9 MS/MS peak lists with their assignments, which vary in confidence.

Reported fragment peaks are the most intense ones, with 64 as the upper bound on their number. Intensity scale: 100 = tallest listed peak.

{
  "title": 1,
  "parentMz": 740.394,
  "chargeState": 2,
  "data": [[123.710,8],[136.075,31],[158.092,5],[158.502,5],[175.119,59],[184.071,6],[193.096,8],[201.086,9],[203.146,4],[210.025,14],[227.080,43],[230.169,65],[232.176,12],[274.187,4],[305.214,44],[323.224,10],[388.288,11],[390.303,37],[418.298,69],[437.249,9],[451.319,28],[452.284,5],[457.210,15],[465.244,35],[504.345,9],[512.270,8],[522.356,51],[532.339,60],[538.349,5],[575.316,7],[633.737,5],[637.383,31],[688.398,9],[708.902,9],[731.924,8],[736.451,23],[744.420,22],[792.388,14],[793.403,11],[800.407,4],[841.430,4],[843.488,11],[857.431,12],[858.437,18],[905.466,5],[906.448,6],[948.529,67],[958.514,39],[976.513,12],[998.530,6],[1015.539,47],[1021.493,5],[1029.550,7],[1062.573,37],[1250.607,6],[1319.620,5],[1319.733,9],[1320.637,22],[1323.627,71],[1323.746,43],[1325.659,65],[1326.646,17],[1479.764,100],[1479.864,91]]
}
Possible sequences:
1) (+304.21)-C(+57.02)PTEIAITDR 75%
2) anything else 25%
Explained peaks: y1 at 175.12 | y5 at 575.32 | y6 at 688.40 | y9 at 1015.54 | b1 at 465.24 | b4 at 792.39 | b5 at 905.47 | b6 at 976.51 | y1-NH3 at 158.09 | y7-NH3 at 800.41 | a1 at 437.25 | whole tag at 305.21

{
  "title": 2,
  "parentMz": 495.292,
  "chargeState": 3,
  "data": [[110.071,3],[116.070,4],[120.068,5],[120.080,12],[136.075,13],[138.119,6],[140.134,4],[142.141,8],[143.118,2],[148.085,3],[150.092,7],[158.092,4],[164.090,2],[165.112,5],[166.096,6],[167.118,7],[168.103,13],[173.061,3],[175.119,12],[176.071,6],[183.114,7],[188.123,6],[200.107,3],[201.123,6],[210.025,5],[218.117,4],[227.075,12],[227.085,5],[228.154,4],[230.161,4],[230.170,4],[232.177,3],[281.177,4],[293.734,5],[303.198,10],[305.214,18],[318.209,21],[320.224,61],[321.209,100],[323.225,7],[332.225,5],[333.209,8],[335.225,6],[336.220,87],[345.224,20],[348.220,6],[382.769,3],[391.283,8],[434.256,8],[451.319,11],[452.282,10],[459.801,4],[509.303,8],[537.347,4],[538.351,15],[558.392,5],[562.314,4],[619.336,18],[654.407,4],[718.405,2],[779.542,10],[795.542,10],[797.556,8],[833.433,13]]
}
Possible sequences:
1) (+304.21)-EQGVDLSK(+304.21) 90%
Formula: C52[13C]14H112N12[15N]4O21; Share of listed intensity explained: 13%
Explained peaks: y1 at 451.32 | y2 at 538.35 | b1 at 434.26 | b2 at 562.31 | b3 at 619.34 | b4 at 718.41 | b5 at 833.43 | whole tag at 305.21

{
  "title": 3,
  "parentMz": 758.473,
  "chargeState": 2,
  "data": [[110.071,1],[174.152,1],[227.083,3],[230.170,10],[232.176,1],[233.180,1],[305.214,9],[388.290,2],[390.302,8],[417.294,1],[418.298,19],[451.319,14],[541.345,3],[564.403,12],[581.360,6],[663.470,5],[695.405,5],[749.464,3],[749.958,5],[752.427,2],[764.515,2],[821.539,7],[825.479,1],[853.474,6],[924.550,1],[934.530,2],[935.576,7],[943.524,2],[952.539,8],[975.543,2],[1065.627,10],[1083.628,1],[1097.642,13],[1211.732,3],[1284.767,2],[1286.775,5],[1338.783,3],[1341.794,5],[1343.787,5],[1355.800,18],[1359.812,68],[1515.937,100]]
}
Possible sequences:
1) (+304.21)-IYNGTVLK(+304.21) 98%
Formula: C58[13C]14H120N12[15N]4O18; Share of listed intensity explained: 61%
Explained peaks: y1 at 451.32 | y2 at 564.40 | y3 at 663.47 | y4 at 764.52 | y5 at 821.54 | y6 at 935.58 | b1 at 418.30 | b2 at 581.36 | b3 at 695.41 | b4 at 752.43 | b5 at 853.47 | b6 at 952.54 | b7 at 1065.63 | b6-H2O at 934.53 | a1 at 390.30 | a5 at 825.48 | a6 at 924.55 | parent-H2O++ at 749.46 | parent-NH3++ at 749.96 | parent at 1515.94 | whole tag at 305.21

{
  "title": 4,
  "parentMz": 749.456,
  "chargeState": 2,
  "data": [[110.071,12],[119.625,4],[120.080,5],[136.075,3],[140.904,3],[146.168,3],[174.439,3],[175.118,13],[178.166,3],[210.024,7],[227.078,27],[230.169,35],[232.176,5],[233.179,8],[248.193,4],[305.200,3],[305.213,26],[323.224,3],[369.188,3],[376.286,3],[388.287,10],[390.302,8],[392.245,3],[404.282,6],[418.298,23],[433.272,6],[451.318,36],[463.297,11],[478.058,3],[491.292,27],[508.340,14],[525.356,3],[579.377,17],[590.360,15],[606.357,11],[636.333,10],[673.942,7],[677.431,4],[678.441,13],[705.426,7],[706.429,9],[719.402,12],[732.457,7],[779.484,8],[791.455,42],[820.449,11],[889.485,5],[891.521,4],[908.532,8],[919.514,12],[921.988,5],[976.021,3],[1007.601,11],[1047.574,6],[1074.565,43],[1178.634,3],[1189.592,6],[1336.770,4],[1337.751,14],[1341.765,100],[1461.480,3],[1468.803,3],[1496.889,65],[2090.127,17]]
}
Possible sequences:
1) (+304.21)-WVETVQK(+304.21) 85%
2) anything else 15%
Formula: C57[13C]14H114N12[15N]4O18; Share of listed intensity explained: 26%
Explained peaks: y1 at 451.32 | y2 at 579.38 | y3 at 678.44 | y5 at 908.53 | y6 at 1007.60 | b1 at 491.29 | b2 at 590.36 | b3 at 719.40 | b4 at 820.45 | b5 at 919.51 | b6 at 1047.57 | a1 at 463.30 | a5 at 891.52 | whole tag at 305.21

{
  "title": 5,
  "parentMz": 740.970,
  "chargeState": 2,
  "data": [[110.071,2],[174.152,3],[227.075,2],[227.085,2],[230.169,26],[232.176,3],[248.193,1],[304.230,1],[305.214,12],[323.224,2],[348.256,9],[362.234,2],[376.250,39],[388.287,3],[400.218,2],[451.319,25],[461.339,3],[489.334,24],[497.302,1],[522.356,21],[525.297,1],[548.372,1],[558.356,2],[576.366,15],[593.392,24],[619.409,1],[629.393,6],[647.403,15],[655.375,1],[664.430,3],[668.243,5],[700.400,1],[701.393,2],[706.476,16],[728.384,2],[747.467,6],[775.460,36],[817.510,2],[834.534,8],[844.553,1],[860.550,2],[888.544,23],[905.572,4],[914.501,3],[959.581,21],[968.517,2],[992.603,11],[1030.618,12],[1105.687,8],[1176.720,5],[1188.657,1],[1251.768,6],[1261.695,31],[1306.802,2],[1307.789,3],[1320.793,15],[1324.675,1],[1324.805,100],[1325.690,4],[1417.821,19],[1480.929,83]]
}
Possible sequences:
1) (+304.21)-ALSAQLAAK(+304.21) 99%
Formula: C54[13C]14H119N13[15N]4O18; Share of listed intensity explained: 63%
Explained peaks: y1 at 451.32 | y2 at 522.36 | y3 at 593.39 | y4 at 706.48 | y5 at 834.53 | y6 at 905.57 | y7 at 992.60 | y8 at 1105.69 | b1 at 376.25 | b2 at 489.33 | b3 at 576.37 | b4 at 647.40 | b5 at 775.46 | b6 at 888.54 | b7 at 959.58 | b8 at 1030.62 | y5-NH3 at 817.51 | b3-H2O at 558.36 | b4-H2O at 629.39 | a1 at 348.26 | a2 at 461.34 | a3 at 548.37 | a4 at 619.41 | a5 at 747.47 | a6 at 860.55 | parent at 1480.93 | LSAQ internal at 400.22 | whole tag at 305.21

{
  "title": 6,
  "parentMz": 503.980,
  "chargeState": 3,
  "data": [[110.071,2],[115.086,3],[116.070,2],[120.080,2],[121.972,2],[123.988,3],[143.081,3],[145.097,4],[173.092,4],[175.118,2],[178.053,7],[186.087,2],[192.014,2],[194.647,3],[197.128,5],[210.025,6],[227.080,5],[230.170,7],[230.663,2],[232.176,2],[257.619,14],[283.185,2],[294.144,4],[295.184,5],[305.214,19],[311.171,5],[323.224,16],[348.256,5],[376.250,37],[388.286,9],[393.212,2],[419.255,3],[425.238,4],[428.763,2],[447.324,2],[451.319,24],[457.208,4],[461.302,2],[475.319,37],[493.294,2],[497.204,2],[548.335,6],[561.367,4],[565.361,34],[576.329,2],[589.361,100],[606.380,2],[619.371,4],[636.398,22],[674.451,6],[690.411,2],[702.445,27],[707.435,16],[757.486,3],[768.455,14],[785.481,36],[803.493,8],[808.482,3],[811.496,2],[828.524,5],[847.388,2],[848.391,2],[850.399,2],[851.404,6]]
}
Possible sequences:
1) (+304.21)-AVNLTAANK(+304.21) 99%
Formula: C54[13C]14H118N14[15N]4O19; Share of listed intensity explained: 72%
Explained peaks: y1 at 451.32 | y2 at 565.36 | y2++ at 283.19 | y3 at 636.40 | y4 at 707.44 | y5 at 808.48 | b1 at 376.25 | b2 at 475.32 | b3 at 589.36 | b4 at 702.45 | b5 at 803.49 | y2-NH3 at 548.34 | y3-NH3 at 619.37 | y4-NH3 at 690.41 | b5-H2O at 785.48 | a1 at 348.26 | a2 at 447.32 | a3 at 561.37 | a4 at 674.45 | AA-CO internal at 115.09 | AA internal at 143.08 | TA-CO internal at 145.10 | TA internal at 173.09 | AN internal at 186.09 | whole tag at 305.21

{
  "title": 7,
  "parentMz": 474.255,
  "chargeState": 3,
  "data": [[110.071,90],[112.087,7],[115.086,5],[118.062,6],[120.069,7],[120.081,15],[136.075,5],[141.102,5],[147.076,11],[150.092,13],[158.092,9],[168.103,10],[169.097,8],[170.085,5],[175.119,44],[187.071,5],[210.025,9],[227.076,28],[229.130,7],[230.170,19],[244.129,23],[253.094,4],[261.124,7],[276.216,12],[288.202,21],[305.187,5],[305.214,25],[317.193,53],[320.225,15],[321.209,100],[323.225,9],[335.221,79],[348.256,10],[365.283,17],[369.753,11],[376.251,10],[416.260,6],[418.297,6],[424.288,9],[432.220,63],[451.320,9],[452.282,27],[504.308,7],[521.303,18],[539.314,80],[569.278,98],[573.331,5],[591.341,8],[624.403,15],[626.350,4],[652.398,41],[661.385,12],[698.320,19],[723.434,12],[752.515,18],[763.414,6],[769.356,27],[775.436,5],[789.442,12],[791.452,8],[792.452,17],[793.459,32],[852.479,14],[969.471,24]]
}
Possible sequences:
1) (+304.21)-FSLAEHDAAR 99%
Formula: C56[13C]7H98N16[15N]2O19; Share of listed intensity explained: 54%
Explained peaks: y1 at 175.12 | y3 at 317.19 | y4 at 432.22 | y5 at 569.28 | y6 at 698.32 | y7 at 769.36 | y9 at 969.47 | b1 at 452.28 | b2 at 539.31 | b3 at 652.40 | b4 at 723.43 | b5 at 852.48 | y1-NH3 at 158.09 | y2-NH3 at 229.13 | b2-H2O at 521.30 | a1 at 424.29 | a3 at 624.40 | DA internal at 187.07 | HD internal at 253.09 | imm. H at 110.07 | imm. R-NH3 at 112.09 | imm. F at 120.08 | whole tag at 305.21

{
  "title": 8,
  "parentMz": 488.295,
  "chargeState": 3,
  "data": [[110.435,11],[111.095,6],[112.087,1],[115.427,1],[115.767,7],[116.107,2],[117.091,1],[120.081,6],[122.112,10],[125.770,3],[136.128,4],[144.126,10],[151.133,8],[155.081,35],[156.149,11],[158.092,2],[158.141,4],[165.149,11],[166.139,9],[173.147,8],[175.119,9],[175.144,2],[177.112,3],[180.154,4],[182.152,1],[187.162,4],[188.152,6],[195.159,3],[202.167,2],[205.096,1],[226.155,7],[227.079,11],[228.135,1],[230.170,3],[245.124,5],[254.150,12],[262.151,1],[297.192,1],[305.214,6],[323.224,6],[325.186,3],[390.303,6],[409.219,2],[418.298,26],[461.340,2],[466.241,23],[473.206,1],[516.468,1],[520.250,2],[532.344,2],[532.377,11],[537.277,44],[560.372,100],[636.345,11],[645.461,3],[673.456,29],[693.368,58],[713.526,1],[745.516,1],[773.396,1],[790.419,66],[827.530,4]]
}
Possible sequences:
1) (+304.21)-LAALPGVAGFSR 99%
Formula: C61[13C]7H112N16[15N]2O17; Share of listed intensity explained: 74%
Explained peaks: y1 at 175.12 | y2 at 262.15 | y3 at 409.22 | y4 at 466.24 | y5 at 537.28 | y6 at 636.35 | y7 at 693.37 | y8 at 790.42 | b1 at 418.30 | b3 at 560.37 | b4 at 673.46 | b6 at 827.53 | y1-NH3 at 158.09 | y2-NH3 at 245.12 | y5-NH3 at 520.25 | y8-NH3 at 773.40 | a1 at 390.30 | a2 at 461.34 | a3 at 532.38 | a4 at 645.46 | PG internal at 155.08 | GF internal at 205.10 | GVA internal at 228.14 | PGV internal at 254.15 | PGVA internal at 325.19 | imm. R-NH3 at 112.09 | imm. F at 120.08 | whole tag at 305.21

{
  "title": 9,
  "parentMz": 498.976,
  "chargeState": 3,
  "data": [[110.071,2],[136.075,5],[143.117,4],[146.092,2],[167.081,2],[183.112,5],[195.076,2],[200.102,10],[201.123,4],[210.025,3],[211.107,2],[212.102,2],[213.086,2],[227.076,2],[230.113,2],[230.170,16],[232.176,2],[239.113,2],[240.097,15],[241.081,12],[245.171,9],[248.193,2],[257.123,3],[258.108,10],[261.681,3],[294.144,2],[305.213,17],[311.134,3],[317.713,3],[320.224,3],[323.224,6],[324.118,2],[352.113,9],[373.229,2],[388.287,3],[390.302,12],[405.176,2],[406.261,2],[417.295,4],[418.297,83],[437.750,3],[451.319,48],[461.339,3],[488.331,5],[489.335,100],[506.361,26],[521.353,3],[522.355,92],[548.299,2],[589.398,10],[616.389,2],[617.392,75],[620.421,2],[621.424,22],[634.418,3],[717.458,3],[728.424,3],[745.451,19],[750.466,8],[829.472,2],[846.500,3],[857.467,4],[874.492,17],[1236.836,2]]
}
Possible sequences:
1) (+304.21)-LAQQEVAK(+304.21) 98%
Formula: C54[13C]14H117N13[15N]4O19; Share of listed intensity explained: 77%
Explained peaks: y1 at 451.32 | y2 at 522.36 | y2++ at 261.68 | y3 at 621.42 | y4 at 750.47 | b1 at 418.30 | b2 at 489.34 | b3 at 617.39 | b4 at 745.45 | b5 at 874.49 | b4-NH3 at 728.42 | b5-NH3 at 857.47 | a1 at 390.30 | a2 at 461.34 | a3 at 589.40 | a4 at 717.46 | a5 at 846.50 | AQ internal at 200.10 | QE-CO internal at 230.11 | QE-H2O internal at 240.10 | QQ internal at 257.12 | QE internal at 258.11 | whole tag at 305.21

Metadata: Protein cleavage by trypsin. Instrument: Orbitrap Exploris 480. Peaks come from MaxQuant's processed lists, in which most multiply charged fragments are given as 1+.